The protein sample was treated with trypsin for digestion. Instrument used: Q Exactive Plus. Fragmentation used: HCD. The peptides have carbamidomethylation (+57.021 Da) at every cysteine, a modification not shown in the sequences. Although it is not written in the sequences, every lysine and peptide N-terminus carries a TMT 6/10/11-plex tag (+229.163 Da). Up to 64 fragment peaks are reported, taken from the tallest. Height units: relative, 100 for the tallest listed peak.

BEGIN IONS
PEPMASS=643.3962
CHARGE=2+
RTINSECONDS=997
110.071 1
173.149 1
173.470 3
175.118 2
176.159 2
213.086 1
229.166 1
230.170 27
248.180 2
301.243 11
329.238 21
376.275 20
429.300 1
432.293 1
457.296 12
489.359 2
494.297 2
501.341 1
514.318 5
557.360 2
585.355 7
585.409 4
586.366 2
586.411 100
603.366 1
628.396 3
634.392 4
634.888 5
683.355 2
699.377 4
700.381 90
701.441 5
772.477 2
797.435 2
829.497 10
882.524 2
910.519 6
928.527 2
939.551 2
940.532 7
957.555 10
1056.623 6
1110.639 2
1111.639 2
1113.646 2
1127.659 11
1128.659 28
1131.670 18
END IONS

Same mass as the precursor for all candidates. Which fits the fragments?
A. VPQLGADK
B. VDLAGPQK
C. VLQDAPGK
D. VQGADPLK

The answer is D, VQGADPLK.

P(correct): 99%
Annotated peaks: y3 at 586.411; b5 at 700.381; whole tag at 230.170; b1 at 329.238; y1 at 376.275; b2 at 457.296; a1 at 301.243; y7 at 957.555; y6 at 829.497; y7-NH3 at 940.532; b4 at 585.355; b7 at 910.519; precursor-NH3++ at 634.888; y4 at 701.441; b3 at 514.318; precursor-H2O++ at 634.392; a4 at 557.360; y2 at 489.359; y5 at 772.477; b6 at 797.435; y7-H2O at 939.551; a7 at 882.524; b5-NH3 at 683.355; int(DP) at 213.086; a2 at 429.300